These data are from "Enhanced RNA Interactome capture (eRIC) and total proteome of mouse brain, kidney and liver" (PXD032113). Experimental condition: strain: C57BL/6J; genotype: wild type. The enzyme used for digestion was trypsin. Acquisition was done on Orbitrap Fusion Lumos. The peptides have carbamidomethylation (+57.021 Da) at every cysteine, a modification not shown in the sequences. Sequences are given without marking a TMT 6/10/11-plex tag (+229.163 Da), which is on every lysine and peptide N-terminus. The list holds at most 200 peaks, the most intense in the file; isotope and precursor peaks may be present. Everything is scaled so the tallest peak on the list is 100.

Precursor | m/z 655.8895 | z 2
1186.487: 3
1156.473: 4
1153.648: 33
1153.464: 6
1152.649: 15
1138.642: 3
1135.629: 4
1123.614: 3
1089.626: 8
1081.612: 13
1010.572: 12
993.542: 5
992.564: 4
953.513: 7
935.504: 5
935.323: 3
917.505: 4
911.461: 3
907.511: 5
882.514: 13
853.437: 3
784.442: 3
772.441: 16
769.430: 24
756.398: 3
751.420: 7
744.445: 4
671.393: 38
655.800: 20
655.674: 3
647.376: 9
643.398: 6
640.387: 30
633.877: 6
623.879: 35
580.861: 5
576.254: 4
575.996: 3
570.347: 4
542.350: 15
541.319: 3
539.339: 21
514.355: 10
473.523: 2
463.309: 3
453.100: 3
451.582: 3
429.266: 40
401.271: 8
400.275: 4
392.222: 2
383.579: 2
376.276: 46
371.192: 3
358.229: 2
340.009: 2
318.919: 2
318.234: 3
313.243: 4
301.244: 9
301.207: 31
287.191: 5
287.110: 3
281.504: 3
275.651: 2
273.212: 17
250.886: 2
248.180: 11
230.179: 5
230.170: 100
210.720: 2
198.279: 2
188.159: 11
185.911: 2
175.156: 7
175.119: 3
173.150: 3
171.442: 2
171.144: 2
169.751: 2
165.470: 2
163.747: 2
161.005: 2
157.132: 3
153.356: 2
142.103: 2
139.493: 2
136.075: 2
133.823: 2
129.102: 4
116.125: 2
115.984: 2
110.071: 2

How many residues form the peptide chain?
It has 7 residues.

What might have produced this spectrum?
{"AQLETYK": "99%"}

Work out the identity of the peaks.
136.075: imm(Y), 230.170: tag ion, 273.212: a1, 301.207: b1, 371.192: int. QLE, 376.276: y1, 401.271: a2, 429.266: b2, 514.355: a3, 539.339: y2, 542.350: b3, 640.387: y3, 643.398: a4, 647.376: parent-NH3++, 671.393: b4, 744.445: a5, 751.420: y4-H2O, 769.430: y4, 772.441: b5, 882.514: y5, 907.511: a6, 935.504: b6, 992.564: y6-H2O, 993.542: y6-NH3, 1010.572: y6

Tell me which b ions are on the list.
b1, b2, b3, b4, b5 and b6.

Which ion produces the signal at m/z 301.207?
m/z 301.207 is labelled b1, which refers to the first residue (A), charge 1+.

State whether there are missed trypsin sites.
Missed sites: 0.

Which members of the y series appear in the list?
y1, y2, y3, y4, y5 and y6.